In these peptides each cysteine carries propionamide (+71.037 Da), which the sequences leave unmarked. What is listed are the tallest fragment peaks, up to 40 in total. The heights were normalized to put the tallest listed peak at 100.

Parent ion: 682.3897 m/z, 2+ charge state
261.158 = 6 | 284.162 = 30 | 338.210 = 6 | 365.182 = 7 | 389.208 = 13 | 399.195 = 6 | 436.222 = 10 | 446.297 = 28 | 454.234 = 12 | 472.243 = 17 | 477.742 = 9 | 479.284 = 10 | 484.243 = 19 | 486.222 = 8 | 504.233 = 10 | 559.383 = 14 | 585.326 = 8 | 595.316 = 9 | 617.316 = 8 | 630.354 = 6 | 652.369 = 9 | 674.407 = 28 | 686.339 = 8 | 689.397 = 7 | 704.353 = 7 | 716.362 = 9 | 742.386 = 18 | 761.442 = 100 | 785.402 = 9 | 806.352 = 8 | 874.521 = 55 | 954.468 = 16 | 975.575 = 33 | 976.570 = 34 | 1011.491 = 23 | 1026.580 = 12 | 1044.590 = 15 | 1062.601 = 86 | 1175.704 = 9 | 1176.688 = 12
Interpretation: STISTLSDISVLK
Match probability: 0.99
PTMs: none
Molecular formula: C59H106N14O22
Monoisotopic mass: 1362.7606 Da
Precursor error: +3.1 ppm
Bond coverage: 8 of 12
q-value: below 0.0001
Protein: Protein EFR3 homolog B (EFR3B, Q9Y2G0)
Residues: 492-504
Stretches of unproven order: S1-T2, S10-K13
Explained peaks:
b3-H2O	284.162
b4	389.208
y4	446.297
b5-H2O	472.243
y9-H2O²⁺	479.284
y5	559.383
b6-H2O	585.326
y12-NH3²⁺	630.354
y6	674.407
y7	761.442
y8	874.521
y9	975.575
y9+i	976.570
y10-H2O	1044.590
y10	1062.601
y11	1175.704

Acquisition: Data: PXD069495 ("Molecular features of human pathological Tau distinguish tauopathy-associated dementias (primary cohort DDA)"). In terms of species, the sample is from Homo sapiens. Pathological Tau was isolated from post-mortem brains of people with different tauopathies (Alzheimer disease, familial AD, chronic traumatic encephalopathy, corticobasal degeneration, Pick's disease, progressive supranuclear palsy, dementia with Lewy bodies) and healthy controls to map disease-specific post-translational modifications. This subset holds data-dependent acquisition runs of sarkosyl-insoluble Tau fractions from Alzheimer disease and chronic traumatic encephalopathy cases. The sample: material: cerebral cortex; clinical group: Alzheimer disease; extract: sarkosyl-insoluble fraction. The proteins were cleaved with trypsin. What were the spectra measured on? timsTOF Pro.